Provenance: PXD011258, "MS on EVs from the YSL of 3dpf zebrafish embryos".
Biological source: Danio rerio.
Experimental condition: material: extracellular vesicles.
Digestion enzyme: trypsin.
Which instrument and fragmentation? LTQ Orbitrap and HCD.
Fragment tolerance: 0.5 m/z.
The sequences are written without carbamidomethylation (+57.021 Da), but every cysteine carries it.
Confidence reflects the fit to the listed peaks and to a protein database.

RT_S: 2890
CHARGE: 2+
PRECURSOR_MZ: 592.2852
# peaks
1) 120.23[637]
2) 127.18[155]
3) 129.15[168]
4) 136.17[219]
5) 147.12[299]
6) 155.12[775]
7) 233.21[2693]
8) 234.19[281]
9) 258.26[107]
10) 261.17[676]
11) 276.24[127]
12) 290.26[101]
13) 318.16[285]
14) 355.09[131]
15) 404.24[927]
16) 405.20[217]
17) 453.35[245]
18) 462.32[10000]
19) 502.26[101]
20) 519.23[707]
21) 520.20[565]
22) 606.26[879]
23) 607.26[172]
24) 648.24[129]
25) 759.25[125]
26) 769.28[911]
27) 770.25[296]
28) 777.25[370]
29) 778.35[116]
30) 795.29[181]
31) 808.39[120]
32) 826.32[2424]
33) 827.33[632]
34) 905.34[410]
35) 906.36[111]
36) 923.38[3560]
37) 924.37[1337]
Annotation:
mz,ion
147.12,y1
404.24,y4
519.23,y5
606.26,y6
769.28,y7
826.32,y8
923.38,y9
462.32,y9²⁺
261.17,b2
905.34,y9-H2O
453.35,y9-H2O²⁺
233.21,a2
136.17,imm(Y)
405.20,y4 iso1
607.26,y6 iso1
770.25,y7 iso1
827.33,y8 iso1
924.37,y9 iso1
Peptide: FLPGYSN(deam)GAEK
Confidence in the match: 0.95
Modifications: deamidation on N7
Chemical formula: C54H78N12O18
Monoisotopic mass: 1182.5557 Da
Precursor mass error: +0.1 ppm
Bond coverage: 7 of 10
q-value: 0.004
Protein's organism: Danio rerio
Neutral mass: 1182.556 Da
Order taken from the database: F1-L2, G8-E10